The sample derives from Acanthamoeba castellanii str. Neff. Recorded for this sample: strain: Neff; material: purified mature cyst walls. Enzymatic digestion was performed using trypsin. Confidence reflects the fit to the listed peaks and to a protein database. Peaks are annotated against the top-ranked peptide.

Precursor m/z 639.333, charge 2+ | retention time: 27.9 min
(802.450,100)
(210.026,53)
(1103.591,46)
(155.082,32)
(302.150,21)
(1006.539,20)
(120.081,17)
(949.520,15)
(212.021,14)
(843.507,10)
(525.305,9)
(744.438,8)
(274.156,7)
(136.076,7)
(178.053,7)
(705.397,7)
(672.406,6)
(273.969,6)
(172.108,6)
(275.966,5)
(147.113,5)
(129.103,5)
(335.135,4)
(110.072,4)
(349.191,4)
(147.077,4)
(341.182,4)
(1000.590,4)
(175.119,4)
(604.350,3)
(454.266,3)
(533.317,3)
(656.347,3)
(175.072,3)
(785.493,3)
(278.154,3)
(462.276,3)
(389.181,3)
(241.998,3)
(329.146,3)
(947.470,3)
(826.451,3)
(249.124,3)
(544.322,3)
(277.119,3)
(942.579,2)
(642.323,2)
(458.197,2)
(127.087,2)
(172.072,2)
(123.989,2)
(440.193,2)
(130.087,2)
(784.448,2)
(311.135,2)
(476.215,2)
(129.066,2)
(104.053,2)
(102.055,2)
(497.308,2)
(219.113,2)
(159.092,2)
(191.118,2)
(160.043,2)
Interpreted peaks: 104.053 Imm-M, 120.081 Imm-F, 127.087 internal PG-CO, 129.103 y1-H2O, 130.087 y1-NH3, 147.077 a2, 147.113 y1, 155.082 internal PG, 175.072 b2, 278.154 y2, 302.150 internal PGF, 311.135 b4-H2O, 329.146 b4, 341.182 internal PTAA, 349.191 y3, 389.181 internal SPGF, 454.266 internal PTAAL, 462.276 y4, 476.215 b5, 525.305 internal PTAALA, 533.317 y5, 604.350 y6, 705.397 y7, 802.450 y8, 949.520 y9, 1006.539 y10, 1103.591 y11
Likeliest peptide: SSPGFPTAALAMK (99%)
Theoretical neutral mass: 1276.6486 Da
Matched intensity: 62%
Cleavages seen: 11 of 12
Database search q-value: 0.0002
Order taken from the database: none